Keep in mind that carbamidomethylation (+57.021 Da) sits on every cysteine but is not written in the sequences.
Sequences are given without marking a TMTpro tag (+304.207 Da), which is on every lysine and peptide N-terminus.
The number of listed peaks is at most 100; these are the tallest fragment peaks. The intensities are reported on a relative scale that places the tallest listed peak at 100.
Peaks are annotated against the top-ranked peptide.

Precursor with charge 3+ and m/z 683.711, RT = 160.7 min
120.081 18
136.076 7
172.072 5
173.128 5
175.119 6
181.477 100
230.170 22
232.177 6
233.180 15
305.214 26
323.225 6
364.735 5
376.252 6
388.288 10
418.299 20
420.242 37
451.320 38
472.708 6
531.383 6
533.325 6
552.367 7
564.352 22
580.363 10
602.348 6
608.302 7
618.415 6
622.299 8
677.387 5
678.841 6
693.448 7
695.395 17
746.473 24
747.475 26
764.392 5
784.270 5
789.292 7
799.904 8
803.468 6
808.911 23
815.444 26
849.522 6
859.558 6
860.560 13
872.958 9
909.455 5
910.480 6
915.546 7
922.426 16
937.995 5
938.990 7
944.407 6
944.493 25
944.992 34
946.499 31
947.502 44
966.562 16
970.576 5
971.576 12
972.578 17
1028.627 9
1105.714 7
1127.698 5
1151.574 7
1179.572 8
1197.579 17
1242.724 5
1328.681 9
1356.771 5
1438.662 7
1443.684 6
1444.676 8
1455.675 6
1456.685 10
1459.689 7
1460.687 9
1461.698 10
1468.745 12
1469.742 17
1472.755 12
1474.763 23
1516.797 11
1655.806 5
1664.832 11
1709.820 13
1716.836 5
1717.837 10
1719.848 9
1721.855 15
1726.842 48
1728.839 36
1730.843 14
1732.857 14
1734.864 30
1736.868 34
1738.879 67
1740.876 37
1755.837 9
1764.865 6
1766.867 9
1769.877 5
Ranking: not identified
Observed mass: 2048.111 Da

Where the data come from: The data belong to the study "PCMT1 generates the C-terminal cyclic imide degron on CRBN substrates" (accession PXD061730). Organisms in this study: Homo sapiens and Mus musculus. Sample details: run type: fraction series; material: hippocampus; tmt channels: wild type and Crbn knockout mice (4 each); fraction: 14. The protease here was trypsin. Setup: Orbitrap Eclipse, HCD.